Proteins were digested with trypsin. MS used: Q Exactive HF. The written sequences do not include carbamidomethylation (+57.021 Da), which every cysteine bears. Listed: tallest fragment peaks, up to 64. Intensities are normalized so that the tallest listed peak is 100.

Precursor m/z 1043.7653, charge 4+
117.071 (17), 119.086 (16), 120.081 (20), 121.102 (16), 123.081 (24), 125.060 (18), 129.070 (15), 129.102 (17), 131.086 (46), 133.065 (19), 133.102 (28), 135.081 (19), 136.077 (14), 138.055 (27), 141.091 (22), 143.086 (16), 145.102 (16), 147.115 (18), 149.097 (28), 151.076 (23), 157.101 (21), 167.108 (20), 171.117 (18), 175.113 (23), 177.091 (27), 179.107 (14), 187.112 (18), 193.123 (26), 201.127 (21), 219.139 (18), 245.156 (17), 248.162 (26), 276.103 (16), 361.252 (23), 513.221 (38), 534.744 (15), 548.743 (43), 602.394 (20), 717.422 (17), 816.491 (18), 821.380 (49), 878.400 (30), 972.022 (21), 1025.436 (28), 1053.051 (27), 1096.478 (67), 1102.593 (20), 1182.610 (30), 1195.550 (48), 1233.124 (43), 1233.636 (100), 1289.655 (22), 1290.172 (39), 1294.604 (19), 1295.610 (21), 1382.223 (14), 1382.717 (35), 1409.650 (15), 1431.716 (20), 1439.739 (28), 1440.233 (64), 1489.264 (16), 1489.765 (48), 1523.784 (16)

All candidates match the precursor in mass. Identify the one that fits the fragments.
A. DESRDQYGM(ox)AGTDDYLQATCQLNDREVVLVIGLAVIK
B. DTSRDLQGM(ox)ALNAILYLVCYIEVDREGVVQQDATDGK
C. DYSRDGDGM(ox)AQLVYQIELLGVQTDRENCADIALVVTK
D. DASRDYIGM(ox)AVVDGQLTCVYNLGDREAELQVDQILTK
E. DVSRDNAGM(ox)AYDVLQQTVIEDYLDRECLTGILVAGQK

Answer: D (DASRDYIGM(ox)AVVDGQLTCVYNLGDREAELQVDQILTK).

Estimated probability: 99%
Peaks accounted for:
| m/z | ion |
|---|---|
| 1233.64 | y21++ isotope |
| 1096.48 | b10 |
| 1440.23 | y25++ isotope |
| 821.38 | b7 |
| 1489.77 | y26++ isotope |
| 1195.55 | b11 |
| 548.74 | b10++ |
| 1233.12 | y21++ |
| 513.22 | b9++ |
| 1382.72 | y24++ isotope |
| 1182.61 | y20++ |
| 878.40 | b8 |
| 1025.44 | b9 |
| 1439.74 | y25++ |
| 1053.05 | y18++ |
| 248.16 | y2 |
| 361.25 | y3 |
| 1289.66 | y22++ |
| 1295.61 | b12 isotope |
| 602.39 | y5 |
| 1102.59 | y19++ |
| 1294.60 | b12 |
| 816.49 | y7 |
| 147.12 | y1 |
| 129.10 | y1-H2O |
| 717.42 | y6 |
| 1489.26 | y26++ |
| 276.10 | int GM(ox)A |
| 1409.65 | b13 |
| 1382.22 | y24++ |
| 136.08 | Imm-Y |